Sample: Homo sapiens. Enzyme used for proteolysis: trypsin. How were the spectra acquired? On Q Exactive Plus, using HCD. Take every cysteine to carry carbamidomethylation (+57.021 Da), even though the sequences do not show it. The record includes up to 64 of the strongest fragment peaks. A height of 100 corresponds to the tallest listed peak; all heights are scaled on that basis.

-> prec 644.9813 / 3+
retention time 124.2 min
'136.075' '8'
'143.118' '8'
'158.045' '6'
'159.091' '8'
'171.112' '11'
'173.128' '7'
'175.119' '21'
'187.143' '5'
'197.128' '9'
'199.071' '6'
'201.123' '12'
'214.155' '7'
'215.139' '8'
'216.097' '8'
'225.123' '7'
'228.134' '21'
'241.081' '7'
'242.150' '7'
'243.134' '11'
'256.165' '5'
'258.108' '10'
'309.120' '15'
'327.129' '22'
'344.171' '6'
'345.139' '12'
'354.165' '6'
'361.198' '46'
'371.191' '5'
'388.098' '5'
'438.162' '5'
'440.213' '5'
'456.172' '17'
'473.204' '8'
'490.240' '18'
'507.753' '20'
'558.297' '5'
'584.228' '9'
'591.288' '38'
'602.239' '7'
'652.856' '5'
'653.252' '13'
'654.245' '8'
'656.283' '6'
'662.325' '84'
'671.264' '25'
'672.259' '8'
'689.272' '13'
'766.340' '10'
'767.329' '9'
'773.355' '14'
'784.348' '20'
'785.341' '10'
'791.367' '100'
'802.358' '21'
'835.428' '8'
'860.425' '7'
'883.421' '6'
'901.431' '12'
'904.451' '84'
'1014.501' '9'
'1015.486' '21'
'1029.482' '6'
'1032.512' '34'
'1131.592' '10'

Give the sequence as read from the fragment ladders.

The precursor ion (m/z 644.9813, charge 3+) has a neutral mass of 1931.922 Da.

The y series is read from the C-terminus and starts from water plus a proton (19.018):
y1 175.119: +156.101 = R
y2 361.198: +186.079 = W
y3 490.240: +129.042 = E
y4 591.288: +101.048 = T
y5 662.325: +71.037 = A
y6 791.367: +129.042 = E
y7 904.451: +113.084 = L/I
y8 1032.512: +128.061 = Q
What is left from the last y ion to MH+: 900.42 = an open gap

The b series goes from the N-terminus, and its starting value is a proton (1.007):
b 345.139: +344.132 = an open gap
b 602.239: +257.100 = a gap that fits A + W, or C(+57.02) + P, or E + Q (order open)
b 689.272: +87.033 = S
b 802.358: +113.086 = L/I
b 901.431: +99.073 = V
b 1029.482: +128.051 = Q

Reading, N- to C-terminus: <344.132><257.100>SLVQLEATEWR (unresolved stretches are given as masses). Leu and Ile weigh the same, so both are written L.

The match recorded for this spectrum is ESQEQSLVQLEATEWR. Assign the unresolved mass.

The gap of 344.132 is ESQ, calculated 344.133.
The gap of 257.100 is EQ, calculated 257.101.
The whole peptide comes to 1931.922 Da, against 1931.922 measured.

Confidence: firm, 99%
Peak labels: 159.091 [immonium W]; 173.128 [int SL-CO]; 175.119 [y1]; 199.071 [b2-H2O]; 201.123 [int SL]; 214.155 [int QL-CO]; 215.139 [int LE-CO]; 216.097 [int SQ]; 225.123 [int LE-H2O]; 228.134 [int VQ]; 242.150 [int QL]; 243.134 [int LE]; 258.108 [int QE]; 327.129 [b3-H2O]; 344.171 [y2-NH3]; 345.139 [b3]; 361.198 [y2]; 371.191 [int QLE]; 456.172 [b4-H2O]; 490.240 [y3]; 507.753 [y8-H2O++]; 584.228 [b5-H2O]; 591.288 [y4]; 602.239 [b5]; 662.325 [y5]; 671.264 [b6-H2O]; 689.272 [b6]; 773.355 [y6-H2O]; 784.348 [b7-H2O]; 791.367 [y6]; 802.358 [b7]; 883.421 [b8-H2O]; 901.431 [b8]; 904.451 [y7]; 1014.501 [y8-H2O]; 1015.486 [y8-NH3]; 1029.482 [b9]; 1032.512 [y8]